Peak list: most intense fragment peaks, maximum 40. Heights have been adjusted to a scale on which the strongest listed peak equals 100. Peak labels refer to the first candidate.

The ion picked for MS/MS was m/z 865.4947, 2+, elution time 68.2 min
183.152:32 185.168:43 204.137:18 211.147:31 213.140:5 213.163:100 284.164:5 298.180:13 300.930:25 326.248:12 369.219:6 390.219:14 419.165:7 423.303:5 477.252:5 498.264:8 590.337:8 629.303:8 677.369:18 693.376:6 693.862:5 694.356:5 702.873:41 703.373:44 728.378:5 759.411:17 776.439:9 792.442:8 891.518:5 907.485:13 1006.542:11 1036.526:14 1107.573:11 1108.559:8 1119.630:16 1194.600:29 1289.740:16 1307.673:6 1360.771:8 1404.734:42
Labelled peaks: y2+ at 204.137, y3+ at 390.219, y5+ at 590.337, y6+ at 677.369, y7+ at 776.439, y8+ at 907.485, y9+ at 1036.526, y10+ at 1107.573, y11+ at 1194.600, y12+ at 1307.673, y13+ at 1404.734, y13++ at 702.873, y14++ at 759.411, b2+ at 213.163, b3+ at 326.248, b4+ at 423.303, y13-H2O++ at 693.862, y13-NH3++ at 694.356, a2+ at 185.168, internal-LP-CO at 183.152, internal-LP at 211.147, internal-PLS at 298.180, internal-PLSA at 369.219, internal-SAEM at 419.165, internal-PLSAE at 498.264, internal-PLSAEM at 629.303, y13++ isotope at 703.373
Peptide call: LVLPLSAEMVSSLWGK
Assignment confidence: 0.99
Calculated monoisotopic mass: 1728.9484 Da; Error: +15.3 ppm; Bond coverage: 12 of 15; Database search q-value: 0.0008; Taxon: Brochothrix thermosphacta; Observed mass: 1728.975 Da; Specificity: one end was not made by the enzyme

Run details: Conditions of this sample: material: bacterial cells; medium: meat simulation medium; time: exponential growth phase. Proteolysis was carried out with trypsin. Which instrument and fragmentation? Q Exactive HF-X and HCD.